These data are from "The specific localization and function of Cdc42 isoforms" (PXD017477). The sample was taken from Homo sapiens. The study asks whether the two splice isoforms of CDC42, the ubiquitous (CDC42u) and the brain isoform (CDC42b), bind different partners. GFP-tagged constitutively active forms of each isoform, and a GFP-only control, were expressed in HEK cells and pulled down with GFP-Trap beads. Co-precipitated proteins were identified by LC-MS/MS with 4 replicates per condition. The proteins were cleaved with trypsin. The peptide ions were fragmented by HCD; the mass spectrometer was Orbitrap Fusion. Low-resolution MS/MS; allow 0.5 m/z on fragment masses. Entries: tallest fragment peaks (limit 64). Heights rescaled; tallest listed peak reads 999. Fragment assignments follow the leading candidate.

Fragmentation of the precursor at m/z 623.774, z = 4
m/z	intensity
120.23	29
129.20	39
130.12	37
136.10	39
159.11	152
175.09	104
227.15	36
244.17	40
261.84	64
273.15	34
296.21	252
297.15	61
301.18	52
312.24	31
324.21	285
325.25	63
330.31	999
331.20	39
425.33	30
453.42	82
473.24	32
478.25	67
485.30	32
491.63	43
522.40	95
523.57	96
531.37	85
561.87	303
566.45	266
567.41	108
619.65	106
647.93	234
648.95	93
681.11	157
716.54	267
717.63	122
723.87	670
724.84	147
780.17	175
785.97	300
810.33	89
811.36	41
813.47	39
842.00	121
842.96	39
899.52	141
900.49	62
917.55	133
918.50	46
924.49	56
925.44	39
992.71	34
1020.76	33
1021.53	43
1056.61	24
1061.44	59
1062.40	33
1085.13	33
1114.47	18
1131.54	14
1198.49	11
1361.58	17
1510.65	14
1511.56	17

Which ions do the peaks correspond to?
y1 +R 175.09, y5^2+ 330.31, y7^2+ +MD 453.42, y9 +PE 1131.54, y9^2+ 566.45, y10^2+ +Y 647.93, y11^2+ +H 716.54, y12^3+ +H 523.57, y13^2+ +G 813.47, y14^2+ +G 842.00, y14^3+ 561.87, y15^2+ +D 899.52, y16^2+ +W 992.71, y18^2+ +AG 1056.61, y19^2+ +G 1085.13, y19^3+ 723.87, y20^3+ +W 785.97, b2 +HW 324.21, b7 810.33, b9 +GG 924.49, b10 +H 1061.44, b10^2+ 531.37, b11 +H 1198.49, b12 +Y 1361.58, b16^2+ 917.55, b10-H2O^2+ 522.40, a2 296.21, y17^3+ or b12^2+ 681.11, p-H2O^4+ 619.65, imm Y 136.10, imm W 159.11, b7 isotope 811.36, b9 isotope 925.44, b10 isotope 1062.40

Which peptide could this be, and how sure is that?
1. HWGAGWDGGHHYPEMDARQER 99%

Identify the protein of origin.
Cdc42 effector protein 1 (CDC42EP1, Q00587), residues 320 to 340.

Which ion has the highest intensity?
The ion y5^2+ gives the peak at m/z 330.31; it corresponds to the last 5 residues (ARQER), charge 2+.